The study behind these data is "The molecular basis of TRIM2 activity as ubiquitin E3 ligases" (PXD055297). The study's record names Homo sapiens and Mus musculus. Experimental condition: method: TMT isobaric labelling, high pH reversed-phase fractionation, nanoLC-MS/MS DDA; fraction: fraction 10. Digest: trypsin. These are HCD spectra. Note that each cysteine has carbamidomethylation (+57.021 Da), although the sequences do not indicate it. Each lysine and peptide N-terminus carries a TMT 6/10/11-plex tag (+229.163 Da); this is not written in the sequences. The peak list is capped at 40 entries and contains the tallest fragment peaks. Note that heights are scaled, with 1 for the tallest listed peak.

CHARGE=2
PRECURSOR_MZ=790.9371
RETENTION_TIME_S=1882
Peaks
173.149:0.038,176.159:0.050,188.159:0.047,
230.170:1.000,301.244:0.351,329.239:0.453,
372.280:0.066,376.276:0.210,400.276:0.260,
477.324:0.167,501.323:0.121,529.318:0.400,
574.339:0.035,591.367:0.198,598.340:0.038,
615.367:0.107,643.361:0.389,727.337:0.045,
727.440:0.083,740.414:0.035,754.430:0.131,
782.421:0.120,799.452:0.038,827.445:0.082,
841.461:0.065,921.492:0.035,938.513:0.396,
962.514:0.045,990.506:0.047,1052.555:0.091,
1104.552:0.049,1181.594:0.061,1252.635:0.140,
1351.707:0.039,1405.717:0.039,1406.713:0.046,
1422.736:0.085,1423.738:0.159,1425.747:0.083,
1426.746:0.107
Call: VAENPSYNTK
How sure: near certain
Mods: only the fixed ones; Monoisotopic mass: 1579.8612 Da; Precursor error: -1.0 ppm; Intensity explained: 86%; Bond coverage: 9 of 9; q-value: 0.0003; Protein match: DNA ligase 3 (Lig3, P97386); Protein positions: 275-284; Peptide ends: one end was not made by the enzyme; Order not fixed by the main ion series: none
Identified fragments: y1 +K 376.276 | y2 +T 477.324 | y3 +N 591.367 | y4 +Y 754.430 | y5 +S 841.461 | y6 +P 938.513 | y7 +N 1052.555 | y8 +E 1181.594 | y9 +A 1252.635 | b1 +V 329.239 | b2 +A 400.276 | b3 +E 529.318 | b4 +N 643.361 | b5 +P 740.414 | b6 +S 827.445 | b7 +Y 990.506 | b8 +N 1104.552 | y3-NH3 574.339 | y6-NH3 921.492 | a1 301.244 | a2 372.280 | a3 501.323 | a4 615.367 | a6 799.452 | a7 962.514 | prec-NH3 2+ 782.421 | intact tag 230.170